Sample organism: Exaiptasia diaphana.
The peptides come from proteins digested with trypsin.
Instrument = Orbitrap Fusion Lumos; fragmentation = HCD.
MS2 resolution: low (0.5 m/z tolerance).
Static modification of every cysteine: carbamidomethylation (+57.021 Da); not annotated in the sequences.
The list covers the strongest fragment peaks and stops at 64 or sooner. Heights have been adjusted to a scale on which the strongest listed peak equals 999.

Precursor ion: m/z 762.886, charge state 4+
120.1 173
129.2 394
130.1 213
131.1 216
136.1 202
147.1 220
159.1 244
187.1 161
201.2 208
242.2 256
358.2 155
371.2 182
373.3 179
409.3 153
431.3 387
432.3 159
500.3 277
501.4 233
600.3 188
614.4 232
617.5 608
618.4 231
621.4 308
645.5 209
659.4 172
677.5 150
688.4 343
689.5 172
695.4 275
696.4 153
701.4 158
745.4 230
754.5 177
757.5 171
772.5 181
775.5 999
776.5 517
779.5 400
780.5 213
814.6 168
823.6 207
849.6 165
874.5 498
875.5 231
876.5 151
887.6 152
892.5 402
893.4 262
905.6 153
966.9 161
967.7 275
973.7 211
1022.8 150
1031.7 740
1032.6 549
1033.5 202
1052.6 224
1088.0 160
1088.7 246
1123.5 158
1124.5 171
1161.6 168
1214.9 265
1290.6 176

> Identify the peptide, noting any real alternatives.
LQEIHPENAEEISAKQDEIVSAWGNLK, 99%

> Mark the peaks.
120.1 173 ?
129.2 394 y1-H2O
130.1 213 ?
131.1 216 ?
136.1 202 ?
147.1 220 y1
159.1 244 immonium W
187.1 161 ?
201.2 208 ?
242.2 256 b2
358.2 155 ?
371.2 182 b3
373.3 179 ?
409.3 153 ?
431.3 387 y4
432.3 159 ?
500.3 277 ?
501.4 233 ?
600.3 188 y5-NH3
614.4 232 ?
617.5 608 y5
618.4 231 y5+i
621.4 308 b5
645.5 209 ?
659.4 172 ?
677.5 150 ?
688.4 343 y6
689.5 172 y6+i
695.4 275 ?
696.4 153 ?
701.4 158 b6-NH3
745.4 230 ?
754.5 177 ?
757.5 171 ?
772.5 181 ?
775.5 999 y7
776.5 517 y7+i
779.5 400 ?
780.5 213 ?
814.6 168 y15-H2O(2+)
823.6 207 y15(2+)
849.6 165 ?
874.5 498 y8
875.5 231 y8+i
876.5 151 ?
887.6 152 ?
892.5 402 b24(3+)
893.4 262 ?
905.6 153 ?
966.9 161 ?
967.7 275 ?
973.7 211 ?
1022.8 150 ?
1031.7 740 b18(2+)
1032.6 549 ?
1033.5 202 ?
1052.6 224 ?
1088.0 160 b19(2+)
1088.7 246 ?
1123.5 158 ?
1124.5 171 ?
1161.6 168 b10
1214.9 265 y22(2+)
1290.6 176 b11

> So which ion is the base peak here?
Identity of m/z 775.5: y7 - the last 7 residues (SAWGNLK), charge 1+.

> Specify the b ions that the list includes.
b2, b3, b5, b10, b11, b18, b19 and b24.

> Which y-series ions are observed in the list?
y1, y4, y5, y6, y7, y8, y15 and y22.